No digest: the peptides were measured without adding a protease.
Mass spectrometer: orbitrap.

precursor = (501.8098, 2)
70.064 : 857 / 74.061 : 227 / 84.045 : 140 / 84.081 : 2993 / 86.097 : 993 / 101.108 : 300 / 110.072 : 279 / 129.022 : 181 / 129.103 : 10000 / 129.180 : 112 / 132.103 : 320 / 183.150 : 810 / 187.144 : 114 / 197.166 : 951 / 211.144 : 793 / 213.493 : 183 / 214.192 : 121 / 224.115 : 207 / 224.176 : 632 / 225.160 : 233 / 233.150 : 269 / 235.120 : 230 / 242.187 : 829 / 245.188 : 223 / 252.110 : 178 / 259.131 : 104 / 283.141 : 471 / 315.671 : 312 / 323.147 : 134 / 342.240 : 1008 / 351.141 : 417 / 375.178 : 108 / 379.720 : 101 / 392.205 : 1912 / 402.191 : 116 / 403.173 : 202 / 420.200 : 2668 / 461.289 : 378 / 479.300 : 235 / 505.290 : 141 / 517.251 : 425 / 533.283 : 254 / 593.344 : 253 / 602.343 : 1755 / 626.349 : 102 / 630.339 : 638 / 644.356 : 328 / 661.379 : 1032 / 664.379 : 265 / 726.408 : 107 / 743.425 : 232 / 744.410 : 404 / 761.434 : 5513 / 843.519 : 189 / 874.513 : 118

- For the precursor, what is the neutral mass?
  1001.605 Da, where the mass equals 2 times (m/z − 1.00728).

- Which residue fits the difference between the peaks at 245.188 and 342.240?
  The gap equals 97.052 and corresponds to proline (P), which has a residue mass of 97.053.

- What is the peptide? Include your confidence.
  KLPANHPLL, high, 99%

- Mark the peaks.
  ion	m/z
y1	132.103
y2	245.188
y3	342.240
y4	479.300
y5	593.344
y6	664.379
y7	761.434
y8	874.513
b2	242.187
b6	661.379
b7^2	379.720
y4-H2O	461.289
y7-NH3	744.410
b2-H2O	224.176
b2-NH3	225.160
b6-NH3	644.356
a1	101.108
a2	214.192
internal-PAN	283.141
internal-ANH	323.147
internal-PANH	420.200
internal-PANHP	517.251
internal-PANHPL	630.339
imm. P	70.064
imm. K-NH3	84.081
imm. L/I	86.097
imm. H	110.072

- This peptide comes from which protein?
  V-type proton ATPase catalytic subunit A (ATP6V1A, P38606), residues 220 to 228.